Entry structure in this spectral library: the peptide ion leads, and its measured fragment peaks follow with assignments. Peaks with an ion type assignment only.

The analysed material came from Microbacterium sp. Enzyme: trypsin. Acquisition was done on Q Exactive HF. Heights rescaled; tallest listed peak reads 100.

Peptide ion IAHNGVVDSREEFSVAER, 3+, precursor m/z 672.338
157.134 28 a2
158.093 13 y1-NH3
172.072 6 int. NG
175.119 98 y1
181.109 20 int. AH-CO
185.128 17 b2
201.086 5 int. AE
209.103 76 int. AH
224.114 5 int. HN-CO
252.109 69 int. HN
271.140 17 int. NGV
304.178 27 b3-H2O
322.188 100 b3
323.146 14 int. AHN
358.171 8 y3-NH3
436.230 18 b4
474.271 5 y4
493.257 5 b5
561.295 7 y5
592.321 15 b6
605.298 65 y10 2+
605.798 68 y10 2+ isotope
708.371 18 y6
790.384 17 y14 2+
790.887 24 y14 2+ isotope
806.417 25 b8
837.414 7 y7
838.900 5 y15-NH3 2+
847.410 20 y15 2+
847.912 55 b16-NH3 2+
915.940 4 y16 2+
916.441 7 y16 2+ isotope
951.462 6 y17 2+
966.453 14 y8
1406.669 5 y12-NH3
Certainty: 0.99

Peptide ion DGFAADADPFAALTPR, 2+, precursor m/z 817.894
120.081 90 immonium F
175.121 6 y1
258.109 9 int. AAD
272.172 9 y2
320.125 43 b3
373.222 16 y3
391.164 9 b4
557.339 7 y5
872.500 100 y8
987.528 19 y9
1058.562 19 y10
1173.598 22 y11
1244.630 30 y12
1315.670 7 y13
Certainty: 0.99